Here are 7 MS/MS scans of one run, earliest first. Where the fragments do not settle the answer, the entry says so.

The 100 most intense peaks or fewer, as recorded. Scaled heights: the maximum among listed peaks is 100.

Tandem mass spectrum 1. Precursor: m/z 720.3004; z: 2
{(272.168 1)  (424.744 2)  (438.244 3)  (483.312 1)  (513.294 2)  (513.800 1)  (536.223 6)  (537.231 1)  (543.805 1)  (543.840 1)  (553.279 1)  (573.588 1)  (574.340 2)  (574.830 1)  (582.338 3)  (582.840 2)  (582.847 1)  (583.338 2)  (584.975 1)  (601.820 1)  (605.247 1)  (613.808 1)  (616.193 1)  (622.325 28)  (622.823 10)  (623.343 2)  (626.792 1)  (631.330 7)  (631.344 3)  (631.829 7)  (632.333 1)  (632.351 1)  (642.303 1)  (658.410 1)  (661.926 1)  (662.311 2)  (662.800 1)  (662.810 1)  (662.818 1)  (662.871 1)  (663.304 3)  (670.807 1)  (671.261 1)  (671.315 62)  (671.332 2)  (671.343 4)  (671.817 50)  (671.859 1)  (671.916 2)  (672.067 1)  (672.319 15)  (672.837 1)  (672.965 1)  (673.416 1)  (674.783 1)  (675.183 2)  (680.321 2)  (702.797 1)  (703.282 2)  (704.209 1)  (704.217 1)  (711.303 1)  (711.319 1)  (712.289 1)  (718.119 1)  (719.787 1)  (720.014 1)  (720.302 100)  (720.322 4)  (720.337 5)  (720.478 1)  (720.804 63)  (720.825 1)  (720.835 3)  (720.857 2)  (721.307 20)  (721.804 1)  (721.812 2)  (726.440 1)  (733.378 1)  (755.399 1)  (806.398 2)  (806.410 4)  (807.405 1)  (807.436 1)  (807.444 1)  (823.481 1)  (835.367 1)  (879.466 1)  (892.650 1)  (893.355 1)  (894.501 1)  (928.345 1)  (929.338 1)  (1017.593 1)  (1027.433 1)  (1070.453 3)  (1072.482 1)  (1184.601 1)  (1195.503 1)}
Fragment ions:
* 272.168 = y2 +PR
* 536.223 = y4 +PS[Phospho]
* 1195.503 = y11
* 438.244 = y4-H3PO4
* 1070.453 = b11-H3PO4
* 671.315 = p-H3PO4²⁺
* 711.303 = p-H2O²⁺
* 720.302 = p²⁺
* 537.231 = y4+i
* 671.817 = p-H3PO4²⁺+i
Peptide call: [Acetyl]-MAEDVSSAAPS[Phospho]PR (high, 90%)
Modified residues: acetylation on the N-terminus and phosphorylation on S11; Theoretical neutral mass: 1438.5800 Da; Precursor error: +4.4 ppm; Backbone bonds with an ion: 3 of 12; Precursor neutral mass: 1438.586 Da

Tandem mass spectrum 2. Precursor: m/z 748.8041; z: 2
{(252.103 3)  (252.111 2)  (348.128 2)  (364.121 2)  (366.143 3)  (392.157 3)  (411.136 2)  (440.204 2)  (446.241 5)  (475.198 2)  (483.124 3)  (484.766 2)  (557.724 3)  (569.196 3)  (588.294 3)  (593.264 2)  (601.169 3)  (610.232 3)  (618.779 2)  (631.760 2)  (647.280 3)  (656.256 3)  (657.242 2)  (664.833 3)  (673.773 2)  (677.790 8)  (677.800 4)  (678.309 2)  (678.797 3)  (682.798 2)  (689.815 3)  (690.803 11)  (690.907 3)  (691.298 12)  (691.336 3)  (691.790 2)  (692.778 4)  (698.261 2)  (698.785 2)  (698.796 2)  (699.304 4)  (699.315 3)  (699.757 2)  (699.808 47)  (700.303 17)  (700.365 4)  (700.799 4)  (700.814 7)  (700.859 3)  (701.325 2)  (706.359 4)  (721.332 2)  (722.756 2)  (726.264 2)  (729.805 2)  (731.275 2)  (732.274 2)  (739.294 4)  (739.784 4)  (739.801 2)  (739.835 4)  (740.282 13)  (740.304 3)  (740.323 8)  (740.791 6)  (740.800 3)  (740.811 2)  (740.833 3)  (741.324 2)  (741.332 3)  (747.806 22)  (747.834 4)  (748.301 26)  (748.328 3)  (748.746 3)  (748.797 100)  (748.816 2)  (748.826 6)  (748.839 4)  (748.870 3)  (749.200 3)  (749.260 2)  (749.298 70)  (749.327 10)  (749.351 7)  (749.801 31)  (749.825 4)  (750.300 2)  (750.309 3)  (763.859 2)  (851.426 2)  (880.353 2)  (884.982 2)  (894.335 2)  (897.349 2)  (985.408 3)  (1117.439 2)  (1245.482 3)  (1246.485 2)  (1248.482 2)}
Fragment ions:
* 1245.482 = y12
* 252.111 = b2 +NH
* 364.121 = b3-NH3
* 699.808 = p-H3PO4²⁺
* 739.784 = p-H2O²⁺
* 740.282 = p-NH3²⁺
* 748.797 = p²⁺
* 1246.485 = y12+i
Peptide call: NHEAGTS[Phospho]GC[Carbamidomethyl]GIDAK (moderate, 80%); else NHEAGT[Phospho]SGC[Carbamidomethyl]GIDAK (very low, 5%)
Positional isomers that this scan does not fully resolve.
Precursor neutral mass: 1495.594 Da

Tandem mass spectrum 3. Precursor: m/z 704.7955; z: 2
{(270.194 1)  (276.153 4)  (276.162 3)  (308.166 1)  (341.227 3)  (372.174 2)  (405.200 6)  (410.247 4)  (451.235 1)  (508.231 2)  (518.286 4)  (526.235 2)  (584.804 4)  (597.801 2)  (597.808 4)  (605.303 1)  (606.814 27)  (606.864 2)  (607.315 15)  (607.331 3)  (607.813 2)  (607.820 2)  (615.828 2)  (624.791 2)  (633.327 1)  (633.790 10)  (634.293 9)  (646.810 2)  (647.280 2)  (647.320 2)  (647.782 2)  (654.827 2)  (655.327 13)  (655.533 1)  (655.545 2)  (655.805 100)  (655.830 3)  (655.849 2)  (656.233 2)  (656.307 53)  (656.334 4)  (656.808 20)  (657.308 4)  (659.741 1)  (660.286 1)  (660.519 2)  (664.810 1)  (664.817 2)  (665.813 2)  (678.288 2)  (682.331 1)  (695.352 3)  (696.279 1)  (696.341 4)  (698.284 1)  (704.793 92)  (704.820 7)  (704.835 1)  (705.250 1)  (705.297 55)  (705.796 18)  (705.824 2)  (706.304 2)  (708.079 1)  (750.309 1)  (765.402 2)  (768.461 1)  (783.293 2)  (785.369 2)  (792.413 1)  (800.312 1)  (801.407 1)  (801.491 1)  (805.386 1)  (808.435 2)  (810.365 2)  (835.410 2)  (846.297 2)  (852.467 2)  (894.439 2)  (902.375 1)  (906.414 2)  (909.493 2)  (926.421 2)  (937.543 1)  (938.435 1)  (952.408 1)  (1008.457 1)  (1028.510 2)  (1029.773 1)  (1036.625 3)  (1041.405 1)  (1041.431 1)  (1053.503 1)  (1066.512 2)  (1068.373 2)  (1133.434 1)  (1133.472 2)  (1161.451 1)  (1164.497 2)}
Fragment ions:
* 276.153 = y2 +EK
* 405.200 = y3 +E
* 518.286 = y4 +I
* 800.312 = y6 +S[Phospho]D
* 270.194 = b2 +RL
* 508.231 = b4 +AS[Phospho]
* 1133.434 = b9
* 783.293 = y6-NH3
* 906.414 = b8-H3PO4
* 1164.497 = b10-H3PO4
* 655.805 = p-H3PO4²⁺
* 696.279 = p-NH3²⁺
* 704.793 = p²⁺
Peptide call: RLAS[Phospho]TS[Phospho]DIEEK (high, 90%); else RLAS[Phospho]T[Phospho]SDIEEK (very low, 5%)
Positional isomers that this scan does not fully resolve.
Modified residues: phosphorylation on S4 and phosphorylation on S6; Theoretical neutral mass: 1407.5684 Da; Precursor error: +5.7 ppm; Backbone bonds with an ion: 6 of 10; Precursor neutral mass: 1407.576 Da

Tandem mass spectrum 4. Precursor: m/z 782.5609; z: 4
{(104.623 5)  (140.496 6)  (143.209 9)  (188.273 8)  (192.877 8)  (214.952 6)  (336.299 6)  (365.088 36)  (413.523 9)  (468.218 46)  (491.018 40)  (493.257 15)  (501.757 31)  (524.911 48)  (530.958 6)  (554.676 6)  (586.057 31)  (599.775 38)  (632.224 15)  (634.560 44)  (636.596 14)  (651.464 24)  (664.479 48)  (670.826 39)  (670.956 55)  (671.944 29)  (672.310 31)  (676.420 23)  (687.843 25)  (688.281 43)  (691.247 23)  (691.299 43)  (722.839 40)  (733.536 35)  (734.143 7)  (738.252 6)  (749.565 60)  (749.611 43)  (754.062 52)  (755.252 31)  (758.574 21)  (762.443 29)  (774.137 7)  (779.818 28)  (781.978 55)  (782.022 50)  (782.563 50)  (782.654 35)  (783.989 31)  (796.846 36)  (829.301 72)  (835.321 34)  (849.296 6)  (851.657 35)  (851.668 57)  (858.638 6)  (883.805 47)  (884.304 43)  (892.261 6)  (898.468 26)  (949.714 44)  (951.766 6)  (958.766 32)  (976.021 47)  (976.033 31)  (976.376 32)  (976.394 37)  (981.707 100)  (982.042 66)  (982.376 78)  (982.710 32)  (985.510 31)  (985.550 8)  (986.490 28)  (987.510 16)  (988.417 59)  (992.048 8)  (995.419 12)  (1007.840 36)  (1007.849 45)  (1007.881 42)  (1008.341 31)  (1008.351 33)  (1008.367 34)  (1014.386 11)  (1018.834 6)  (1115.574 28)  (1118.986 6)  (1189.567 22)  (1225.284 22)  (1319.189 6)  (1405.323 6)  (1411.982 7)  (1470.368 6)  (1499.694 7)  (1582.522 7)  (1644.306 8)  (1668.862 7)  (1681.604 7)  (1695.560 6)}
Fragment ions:
* 1007.840 = y16²⁺
* 981.707 = y24³⁺
* 898.468 = b8
* 985.510 = b9 +S
* 493.257 = b9²⁺
* 672.310 = b12²⁺ +QDD
* 883.805 = y14-H2O²⁺
* 782.563 = p⁴⁺
* 884.304 = y14-H2O²⁺+i
* 982.042 = y24³⁺+i
* 982.376 = y24³⁺+2i
* 982.710 = y24³⁺+3i
* 1008.341 = y16²⁺+i
Peptide call: ALFKPPEDSQDDES[Phospho]DS[Phospho]DAEEEQTTKR (very low, 30%); else ALFKPPEDSQDDESDS[Phospho]DAEEEQT[Phospho]TKR (very low, 10%); else ALFKPPEDSQDDES[Phospho]DSDAEEEQT[Phospho]TKR (very low, 5%); else ALFKPPEDSQDDESDS[Phospho]DAEEEQTT[Phospho]KR (very low, 5%)
Positional isomers that this scan does not fully resolve.
Precursor neutral mass: 3126.214 Da

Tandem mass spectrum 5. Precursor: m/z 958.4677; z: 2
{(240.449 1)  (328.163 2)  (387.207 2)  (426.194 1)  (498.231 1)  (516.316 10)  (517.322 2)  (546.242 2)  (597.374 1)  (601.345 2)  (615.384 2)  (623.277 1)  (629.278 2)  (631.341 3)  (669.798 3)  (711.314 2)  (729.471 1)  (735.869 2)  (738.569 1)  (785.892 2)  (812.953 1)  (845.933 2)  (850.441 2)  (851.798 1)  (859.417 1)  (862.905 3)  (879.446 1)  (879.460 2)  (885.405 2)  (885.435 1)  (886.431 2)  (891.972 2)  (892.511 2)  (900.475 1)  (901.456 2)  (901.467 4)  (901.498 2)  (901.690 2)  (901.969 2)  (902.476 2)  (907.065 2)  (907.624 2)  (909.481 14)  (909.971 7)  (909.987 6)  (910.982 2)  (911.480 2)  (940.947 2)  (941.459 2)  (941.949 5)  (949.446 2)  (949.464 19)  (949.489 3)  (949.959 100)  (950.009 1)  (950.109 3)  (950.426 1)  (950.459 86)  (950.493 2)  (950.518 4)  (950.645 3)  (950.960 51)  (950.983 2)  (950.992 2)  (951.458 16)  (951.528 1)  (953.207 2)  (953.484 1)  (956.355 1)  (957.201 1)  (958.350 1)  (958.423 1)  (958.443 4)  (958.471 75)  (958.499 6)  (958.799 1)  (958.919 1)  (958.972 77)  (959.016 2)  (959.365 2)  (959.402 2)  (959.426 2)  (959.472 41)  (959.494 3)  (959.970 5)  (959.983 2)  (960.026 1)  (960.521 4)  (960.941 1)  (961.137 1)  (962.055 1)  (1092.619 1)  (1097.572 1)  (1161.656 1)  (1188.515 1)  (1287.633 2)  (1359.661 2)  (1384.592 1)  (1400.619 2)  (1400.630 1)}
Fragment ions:
* 516.316 = y4
* 615.384 = y5 +V
* 1359.661 = y11
* 328.163 = b3 +QAQ
* 1400.619 = b12
* 885.405 = b15²⁺ +LQQ
* 631.341 = y11-H3PO4²⁺
* 785.892 = y13-H2O²⁺
* 885.435 = y15-H2O²⁺
* 909.481 = p-H3PO4²⁺
* 949.464 = p-H2O²⁺
* 949.959 = p-NH3²⁺
* 958.471 = p²⁺
* 517.322 = y4+i
* 909.987 = p-H3PO4²⁺+i
Peptide call: QAQTQTS[Phospho]PEHLVLQQK (moderate, 70%); else QAQTQT[Phospho]SPEHLVLQQK (very low, 15%)
Positional isomers that this scan does not fully resolve.
Precursor neutral mass: 1914.921 Da

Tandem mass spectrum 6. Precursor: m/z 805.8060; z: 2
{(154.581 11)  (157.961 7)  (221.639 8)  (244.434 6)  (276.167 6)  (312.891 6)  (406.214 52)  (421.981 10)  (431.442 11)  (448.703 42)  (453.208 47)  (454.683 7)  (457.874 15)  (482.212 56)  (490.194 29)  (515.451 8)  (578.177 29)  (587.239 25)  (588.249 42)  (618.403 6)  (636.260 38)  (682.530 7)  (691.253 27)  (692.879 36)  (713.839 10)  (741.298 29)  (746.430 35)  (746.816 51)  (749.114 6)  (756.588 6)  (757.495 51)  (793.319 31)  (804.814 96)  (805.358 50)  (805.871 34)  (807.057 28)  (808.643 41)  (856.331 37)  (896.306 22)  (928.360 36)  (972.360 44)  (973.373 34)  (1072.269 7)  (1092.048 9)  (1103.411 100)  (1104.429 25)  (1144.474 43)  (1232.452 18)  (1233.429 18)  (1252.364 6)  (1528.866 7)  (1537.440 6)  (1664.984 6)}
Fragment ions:
* 972.360 = y8
* 1103.411 = y9 +M
* 1232.452 = y10 +E
* 1252.364 = b11
* 490.194 = b5-H2O
Peptide call: GSSFEMTDDDS[Phospho]AIR (moderate, 70%); else GSSFEMT[Phospho]DDDSAIR (very low, 20%)
Positional isomers that this scan does not fully resolve.
Precursor neutral mass: 1609.597 Da

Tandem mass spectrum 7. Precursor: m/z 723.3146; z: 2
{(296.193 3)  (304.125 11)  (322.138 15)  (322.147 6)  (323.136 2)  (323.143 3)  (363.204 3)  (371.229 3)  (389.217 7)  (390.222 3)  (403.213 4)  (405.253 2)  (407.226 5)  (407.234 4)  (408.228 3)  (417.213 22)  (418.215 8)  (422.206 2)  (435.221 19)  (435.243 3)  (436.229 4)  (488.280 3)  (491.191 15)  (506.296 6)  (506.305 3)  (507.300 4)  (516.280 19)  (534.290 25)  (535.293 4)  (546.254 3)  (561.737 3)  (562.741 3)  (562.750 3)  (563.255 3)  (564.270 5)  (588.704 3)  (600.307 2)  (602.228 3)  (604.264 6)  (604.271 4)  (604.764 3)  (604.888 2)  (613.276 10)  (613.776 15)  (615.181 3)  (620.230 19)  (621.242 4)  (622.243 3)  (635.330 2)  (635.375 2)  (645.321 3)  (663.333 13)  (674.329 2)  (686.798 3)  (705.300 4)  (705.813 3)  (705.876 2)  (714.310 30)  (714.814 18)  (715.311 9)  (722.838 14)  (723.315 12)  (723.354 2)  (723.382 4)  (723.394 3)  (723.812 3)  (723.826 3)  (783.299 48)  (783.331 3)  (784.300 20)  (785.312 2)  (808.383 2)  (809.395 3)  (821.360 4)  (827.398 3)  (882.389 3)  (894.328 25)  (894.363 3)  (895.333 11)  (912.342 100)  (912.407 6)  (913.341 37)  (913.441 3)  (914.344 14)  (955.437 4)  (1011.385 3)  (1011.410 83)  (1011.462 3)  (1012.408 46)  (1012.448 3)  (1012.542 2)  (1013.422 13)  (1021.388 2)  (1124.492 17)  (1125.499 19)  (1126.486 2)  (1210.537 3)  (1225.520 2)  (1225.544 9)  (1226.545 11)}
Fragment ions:
* 491.191 = y3 +TY[Phospho]K
* 620.230 = y4 +E
* 783.299 = y5 +Y
* 912.342 = y6 +E
* 1011.410 = y7 +V
* 1124.492 = y8 +L
* 562.750 = y8²⁺
* 1225.544 = y9 +T
* 613.276 = y9²⁺
* 322.138 = b3 +GYT
* 435.221 = b4 +L
* 534.290 = b5 +V
* 663.333 = b6 +E
* 955.437 = b8 +YE
* 602.228 = y4-H2O
* 894.328 = y6-H2O
* 604.271 = y9-H2O²⁺
* 304.125 = b3-H2O
* 417.213 = b4-H2O
* 516.280 = b5-H2O
* 645.321 = b6-H2O
* 808.383 = b7-H2O
* 407.226 = a4
* 506.296 = a5
* 674.329 = p-H3PO4²⁺
* 714.310 = p-H2O²⁺
* 723.315 = p²⁺
* 323.143 = b3+i
* 408.228 = a4+i
* 418.215 = b4-H2O+i
* 436.229 = b4+i
* 507.300 = a5+i
* 535.293 = b5+i
* 563.255 = y8²⁺+i
* 613.776 = y9²⁺+i
* 714.814 = p-H2O²⁺+i
* 715.311 = p-H2O²⁺+2i
* 784.300 = y5+i
* 895.333 = y6-H2O+i
* 913.341 = y6+i
* 914.344 = y6+2i
* 1012.408 = y7+i
* 1125.499 = y8+i
* 1226.545 = y9+i
Peptide call: GYTLVEYETY[Phospho]K (very high, 99%)
Modified residues: phosphorylation on Y10; Theoretical neutral mass: 1444.6163 Da; Precursor error: -1.2 ppm; Backbone bonds with an ion: 7 of 10; Precursor neutral mass: 1444.615 Da

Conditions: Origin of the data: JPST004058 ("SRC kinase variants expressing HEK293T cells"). The biological material was derived from Homo sapiens. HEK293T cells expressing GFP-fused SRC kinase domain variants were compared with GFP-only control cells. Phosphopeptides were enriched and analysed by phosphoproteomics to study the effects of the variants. Lysate digested with EasyPep Mini kit; phosphopeptides enriched with High-Select TiO2 kit; LC-MS/MS. Experimental condition: strain: HEK293T; material: cell lysate; extract: TiO2 phosphopeptide enrichment. The peptides result from digestion with trypsin.